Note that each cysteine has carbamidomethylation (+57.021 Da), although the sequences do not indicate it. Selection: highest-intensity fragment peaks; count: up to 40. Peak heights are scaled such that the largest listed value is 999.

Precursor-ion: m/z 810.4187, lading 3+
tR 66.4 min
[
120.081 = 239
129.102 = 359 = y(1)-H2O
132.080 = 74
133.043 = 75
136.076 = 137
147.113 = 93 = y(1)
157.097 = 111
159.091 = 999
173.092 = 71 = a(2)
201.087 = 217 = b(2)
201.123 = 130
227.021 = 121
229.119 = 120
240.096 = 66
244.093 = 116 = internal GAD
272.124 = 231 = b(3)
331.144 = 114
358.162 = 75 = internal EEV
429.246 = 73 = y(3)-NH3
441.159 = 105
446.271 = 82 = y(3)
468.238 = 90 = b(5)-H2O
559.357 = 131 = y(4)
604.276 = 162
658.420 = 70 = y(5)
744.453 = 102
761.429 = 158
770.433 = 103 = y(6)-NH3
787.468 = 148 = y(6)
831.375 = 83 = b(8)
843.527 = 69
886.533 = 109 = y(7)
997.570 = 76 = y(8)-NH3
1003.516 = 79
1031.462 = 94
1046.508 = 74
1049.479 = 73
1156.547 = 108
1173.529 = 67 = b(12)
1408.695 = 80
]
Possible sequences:
- EAALTSEEVGADLEQVEVLQK[Carbamyl]K - 40%

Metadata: The analysed material came from Homo sapiens. Experimental condition: strain: HepG2-NTCP-K7; material: cell extract; time: 5 min; extract: streptavidin bead pull-down, urea elution. Digestion was done with trypsin. Which instrument and fragmentation? Orbitrap Exploris 480 and HCD.